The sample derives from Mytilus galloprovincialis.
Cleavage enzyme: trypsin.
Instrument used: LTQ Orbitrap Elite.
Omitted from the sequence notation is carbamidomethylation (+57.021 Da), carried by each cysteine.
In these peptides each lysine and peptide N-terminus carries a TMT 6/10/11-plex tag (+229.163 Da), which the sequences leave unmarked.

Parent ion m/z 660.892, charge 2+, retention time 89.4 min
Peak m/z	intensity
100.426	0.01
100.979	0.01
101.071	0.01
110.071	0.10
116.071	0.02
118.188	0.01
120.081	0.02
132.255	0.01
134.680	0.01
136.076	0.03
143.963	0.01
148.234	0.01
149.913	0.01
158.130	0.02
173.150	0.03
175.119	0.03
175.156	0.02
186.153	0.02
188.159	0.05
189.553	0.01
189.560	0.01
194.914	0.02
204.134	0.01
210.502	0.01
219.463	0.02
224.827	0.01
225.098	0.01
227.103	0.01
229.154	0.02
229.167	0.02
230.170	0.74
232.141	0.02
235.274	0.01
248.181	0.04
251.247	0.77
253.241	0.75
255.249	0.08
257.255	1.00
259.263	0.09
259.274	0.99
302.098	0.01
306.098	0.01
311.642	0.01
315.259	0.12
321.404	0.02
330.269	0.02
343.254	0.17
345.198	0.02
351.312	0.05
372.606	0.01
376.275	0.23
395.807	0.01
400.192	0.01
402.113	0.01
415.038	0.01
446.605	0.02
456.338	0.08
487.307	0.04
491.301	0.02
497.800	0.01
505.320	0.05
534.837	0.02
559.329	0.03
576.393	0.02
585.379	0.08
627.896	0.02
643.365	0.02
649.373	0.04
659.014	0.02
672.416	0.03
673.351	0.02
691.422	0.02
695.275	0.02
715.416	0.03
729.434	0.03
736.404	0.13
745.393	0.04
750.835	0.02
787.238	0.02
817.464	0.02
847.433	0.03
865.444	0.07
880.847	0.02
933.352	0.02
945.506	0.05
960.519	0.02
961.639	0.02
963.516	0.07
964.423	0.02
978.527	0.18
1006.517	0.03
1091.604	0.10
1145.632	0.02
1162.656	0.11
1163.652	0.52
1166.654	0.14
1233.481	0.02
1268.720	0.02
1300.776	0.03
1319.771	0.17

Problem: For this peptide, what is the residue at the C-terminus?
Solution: Lysine, i.e. K.

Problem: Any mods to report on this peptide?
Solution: No modification to report.

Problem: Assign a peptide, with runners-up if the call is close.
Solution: LLESGSEK (0.99)

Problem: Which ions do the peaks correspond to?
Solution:
| m/z | ion |
|---|---|
| 230.170 | tag ion |
| 376.275 | y1 |
| 978.527 | y7 |
| 343.254 | b1 |
| 736.404 | y5 |
| 315.259 | a1 |
| 456.338 | b2 |
| 585.379 | b3 |
| 865.444 | y6 |
| 505.320 | y2 |
| 945.506 | b7 |
| 649.373 | y4 |
| 487.307 | y2-H2O |
| 729.434 | b5 |
| 847.433 | y6-H2O |
| 672.416 | b4 |
| 960.519 | y7-H2O |

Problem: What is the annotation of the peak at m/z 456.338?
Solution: m/z 456.338 represents b2, namely the first 2 residues (LL), charge 1+.

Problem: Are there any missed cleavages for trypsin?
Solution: Zero missed sites.